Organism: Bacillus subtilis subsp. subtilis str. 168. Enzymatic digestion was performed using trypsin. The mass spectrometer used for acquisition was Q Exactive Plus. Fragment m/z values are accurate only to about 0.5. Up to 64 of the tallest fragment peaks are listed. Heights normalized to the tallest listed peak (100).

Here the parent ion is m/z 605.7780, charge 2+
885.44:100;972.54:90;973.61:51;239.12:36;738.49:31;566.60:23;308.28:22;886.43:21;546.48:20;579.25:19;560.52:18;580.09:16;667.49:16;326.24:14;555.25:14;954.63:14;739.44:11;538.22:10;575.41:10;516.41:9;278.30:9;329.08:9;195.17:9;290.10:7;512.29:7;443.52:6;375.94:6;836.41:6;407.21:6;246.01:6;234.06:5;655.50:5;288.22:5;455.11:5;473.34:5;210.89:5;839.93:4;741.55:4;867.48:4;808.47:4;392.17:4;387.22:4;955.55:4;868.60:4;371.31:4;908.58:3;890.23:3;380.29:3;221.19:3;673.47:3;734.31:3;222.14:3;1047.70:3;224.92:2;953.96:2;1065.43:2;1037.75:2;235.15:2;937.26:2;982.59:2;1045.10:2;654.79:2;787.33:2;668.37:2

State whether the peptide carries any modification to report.
Negative.

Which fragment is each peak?
538.22 (y4); 667.49 (y5); 738.49 (y6); 885.44 (y7); 443.52 (y7^2+); 972.54 (y8); 555.25 (y9^2+); 239.12 (b2); 326.24 (b3); 473.34 (b4); 673.47 (b6); 836.41 (b7); 867.48 (y7-H2O); 954.63 (y8-H2O); 546.48 (y9-H2O^2+); 221.19 (b2-H2O); 308.28 (b3-H2O); 655.50 (b6-H2O); 516.41 (a5); 808.47 (a7); 668.37 (y5 isotope); 739.44 (y6 isotope); 886.43 (y7 isotope); 973.61 (y8 isotope)

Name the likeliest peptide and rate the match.
THSFAEYAER, 99%

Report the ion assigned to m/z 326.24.
The signal at m/z 326.24 is annotated b3: the first 3 residues (THS), charge 1+.

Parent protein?
Surfactin synthase subunit 1 (srfAA, P27206), residues 3289 to 3298.

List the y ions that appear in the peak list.
y4, y5, y6, y7, y8 and y9.